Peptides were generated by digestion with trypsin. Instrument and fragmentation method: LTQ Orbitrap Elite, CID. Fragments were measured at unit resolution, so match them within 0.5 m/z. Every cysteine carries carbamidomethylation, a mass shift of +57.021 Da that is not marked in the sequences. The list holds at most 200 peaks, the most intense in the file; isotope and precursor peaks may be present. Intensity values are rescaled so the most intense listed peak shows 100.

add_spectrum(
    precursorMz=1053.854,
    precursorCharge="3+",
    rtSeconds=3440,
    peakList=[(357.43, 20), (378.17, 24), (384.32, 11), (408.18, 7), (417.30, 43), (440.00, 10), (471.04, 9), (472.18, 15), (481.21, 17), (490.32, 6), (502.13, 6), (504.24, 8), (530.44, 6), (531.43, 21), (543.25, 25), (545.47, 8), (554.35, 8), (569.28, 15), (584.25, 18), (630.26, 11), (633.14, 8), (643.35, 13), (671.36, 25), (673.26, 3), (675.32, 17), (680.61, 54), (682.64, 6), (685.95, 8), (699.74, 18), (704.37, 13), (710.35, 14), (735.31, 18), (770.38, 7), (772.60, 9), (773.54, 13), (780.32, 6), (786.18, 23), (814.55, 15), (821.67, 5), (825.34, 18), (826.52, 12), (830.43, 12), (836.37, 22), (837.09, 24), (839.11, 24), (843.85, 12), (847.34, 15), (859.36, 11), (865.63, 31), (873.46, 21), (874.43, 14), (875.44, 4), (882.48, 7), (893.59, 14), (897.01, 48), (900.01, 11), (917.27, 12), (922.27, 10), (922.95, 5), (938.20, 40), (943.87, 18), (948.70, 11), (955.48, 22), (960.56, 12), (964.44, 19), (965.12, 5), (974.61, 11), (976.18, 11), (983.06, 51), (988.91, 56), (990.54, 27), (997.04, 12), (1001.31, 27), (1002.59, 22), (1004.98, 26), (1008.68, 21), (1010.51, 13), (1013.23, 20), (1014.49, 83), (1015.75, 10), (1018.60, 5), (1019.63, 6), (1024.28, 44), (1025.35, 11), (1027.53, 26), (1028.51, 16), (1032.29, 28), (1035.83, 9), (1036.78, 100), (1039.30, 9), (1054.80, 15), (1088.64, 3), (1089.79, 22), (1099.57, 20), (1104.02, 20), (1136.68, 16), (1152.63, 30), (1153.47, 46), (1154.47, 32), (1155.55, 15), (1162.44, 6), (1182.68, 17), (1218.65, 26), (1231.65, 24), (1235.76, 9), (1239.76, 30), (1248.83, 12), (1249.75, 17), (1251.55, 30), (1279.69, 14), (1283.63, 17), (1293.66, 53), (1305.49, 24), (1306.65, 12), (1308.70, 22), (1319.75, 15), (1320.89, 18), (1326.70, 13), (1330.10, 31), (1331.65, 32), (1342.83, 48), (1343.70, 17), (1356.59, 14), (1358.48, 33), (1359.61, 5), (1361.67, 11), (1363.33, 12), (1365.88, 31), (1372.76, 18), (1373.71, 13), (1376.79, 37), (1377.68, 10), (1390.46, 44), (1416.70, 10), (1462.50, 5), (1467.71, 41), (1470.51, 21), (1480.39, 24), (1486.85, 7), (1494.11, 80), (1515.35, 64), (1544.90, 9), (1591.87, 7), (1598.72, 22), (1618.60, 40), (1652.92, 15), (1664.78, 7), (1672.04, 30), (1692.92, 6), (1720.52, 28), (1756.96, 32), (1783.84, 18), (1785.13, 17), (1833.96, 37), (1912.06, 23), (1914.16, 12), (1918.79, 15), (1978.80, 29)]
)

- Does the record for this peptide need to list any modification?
  Yes (cyclisation to pyroglutamate on the N-terminus).

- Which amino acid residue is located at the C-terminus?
  Arginine (R)

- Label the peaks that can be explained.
  417.30 [y3], 471.04 [b4], 530.44 [y4], 584.25 [b5], 643.35 [y5], 772.60 [y6], 821.67 [y21³⁺], 873.46 [y7], 874.43 [y7 13C], 1152.63 [b10], 1231.65 [y21²⁺ or y10-NH3], 1239.76 [b11], 1248.83 [y10], 1308.70 [b12-H2O], 1326.70 [b12], 1376.79 [y11], 1377.68 [y11 13C], 1783.84 [b16], 1833.96 [y15], 1912.06 [b17]

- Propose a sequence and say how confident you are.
  #1 [-17.0265]-QTEELNKQVVSSSEQLQSCQTEIIELR	99%

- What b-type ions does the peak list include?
  b4, b5, b10, b11, b12, b16 and b17.

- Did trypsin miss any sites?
  Count: 1. Location: after K7.